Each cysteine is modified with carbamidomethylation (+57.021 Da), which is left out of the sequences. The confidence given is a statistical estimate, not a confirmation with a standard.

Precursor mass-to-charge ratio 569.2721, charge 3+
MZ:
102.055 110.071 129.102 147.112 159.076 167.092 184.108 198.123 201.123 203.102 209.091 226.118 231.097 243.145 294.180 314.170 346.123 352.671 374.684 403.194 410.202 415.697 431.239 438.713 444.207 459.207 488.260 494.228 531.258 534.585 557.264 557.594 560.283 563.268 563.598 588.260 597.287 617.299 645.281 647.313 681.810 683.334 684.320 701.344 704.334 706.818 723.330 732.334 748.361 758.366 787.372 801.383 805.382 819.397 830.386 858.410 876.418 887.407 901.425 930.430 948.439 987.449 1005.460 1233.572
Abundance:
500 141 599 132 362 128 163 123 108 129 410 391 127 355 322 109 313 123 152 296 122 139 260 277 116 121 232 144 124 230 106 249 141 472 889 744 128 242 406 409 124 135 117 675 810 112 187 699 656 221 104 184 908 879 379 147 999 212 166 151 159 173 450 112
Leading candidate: no reliable match
Measured neutral mass: 1704.794 Da

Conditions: Source organism: Homo sapiens. Digestion of the proteins employed trypsin. Which instrument and fragmentation? LTQ Orbitrap and HCD.